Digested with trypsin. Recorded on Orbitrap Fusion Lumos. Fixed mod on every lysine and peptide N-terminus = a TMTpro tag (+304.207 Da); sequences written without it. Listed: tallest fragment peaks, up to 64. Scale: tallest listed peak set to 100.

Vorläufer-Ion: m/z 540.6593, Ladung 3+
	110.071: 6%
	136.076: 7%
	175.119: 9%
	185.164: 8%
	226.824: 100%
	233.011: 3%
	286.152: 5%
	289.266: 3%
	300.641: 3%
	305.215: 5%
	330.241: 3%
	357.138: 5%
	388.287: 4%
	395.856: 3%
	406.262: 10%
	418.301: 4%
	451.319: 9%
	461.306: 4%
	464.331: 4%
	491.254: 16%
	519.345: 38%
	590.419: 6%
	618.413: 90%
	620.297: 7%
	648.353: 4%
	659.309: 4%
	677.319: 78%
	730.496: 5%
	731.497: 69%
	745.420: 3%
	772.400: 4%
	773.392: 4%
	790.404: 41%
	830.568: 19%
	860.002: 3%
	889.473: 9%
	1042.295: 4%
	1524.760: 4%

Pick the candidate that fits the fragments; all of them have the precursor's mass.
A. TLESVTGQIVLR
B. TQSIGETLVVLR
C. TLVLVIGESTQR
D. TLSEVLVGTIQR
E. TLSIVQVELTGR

Candidate C: TLVLVIGESTQR. Ion types: b and y; matched: 3 for A, 2 for B, 11 for C, 3 for D and 3 for E.

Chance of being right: 99%
Labelled peaks: 175.12 y1, 491.25 y4, 620.30 y5, 677.32 y6, 790.40 y7, 889.47 y8, 406.26 b1, 519.35 b2, 618.41 b3, 731.50 b4, 830.57 b5, 286.15 y2-NH3, 659.31 y6-H2O, 772.40 y7-H2O, 590.42 a3, 305.22 cleaved tag